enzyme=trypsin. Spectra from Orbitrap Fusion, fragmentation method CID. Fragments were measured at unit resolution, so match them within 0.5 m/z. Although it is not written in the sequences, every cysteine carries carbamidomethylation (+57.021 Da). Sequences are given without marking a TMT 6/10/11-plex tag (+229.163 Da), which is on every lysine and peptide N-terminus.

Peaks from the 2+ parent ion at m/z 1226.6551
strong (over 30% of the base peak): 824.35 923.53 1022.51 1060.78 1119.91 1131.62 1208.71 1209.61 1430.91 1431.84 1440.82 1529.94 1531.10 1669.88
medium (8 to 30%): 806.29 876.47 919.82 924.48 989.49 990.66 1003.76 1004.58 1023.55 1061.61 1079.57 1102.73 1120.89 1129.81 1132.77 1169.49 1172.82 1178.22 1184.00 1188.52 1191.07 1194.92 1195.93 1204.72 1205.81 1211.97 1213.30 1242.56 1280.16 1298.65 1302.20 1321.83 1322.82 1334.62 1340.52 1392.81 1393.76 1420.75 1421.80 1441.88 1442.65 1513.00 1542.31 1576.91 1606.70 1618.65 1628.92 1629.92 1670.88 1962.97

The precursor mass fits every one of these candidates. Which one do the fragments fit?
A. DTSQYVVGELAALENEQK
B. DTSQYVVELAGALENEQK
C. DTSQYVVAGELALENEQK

DTSQYVVGELAALENEQK, choice A.

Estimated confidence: high, 99%
Annotated peaks: b5-H2O or y13-H2O 2+ at 806.29, b5 at 824.35, y5 at 876.47, b6 at 923.53, b6 isotope at 924.48, y6 at 989.49, y6 isotope at 990.66, b7 at 1022.51, b7 isotope at 1023.55, y7 at 1060.78, b8 at 1079.57, y8 at 1131.62, y8 isotope at 1132.77, b9 at 1208.71, b9 isotope at 1209.61, b10 at 1321.83, b10 isotope at 1322.82, b11 at 1392.81, b11 isotope at 1393.76, y11 at 1430.91, y11 isotope at 1431.84, y12 at 1529.94, b13 at 1576.91, y13 at 1628.92, y13 isotope at 1629.92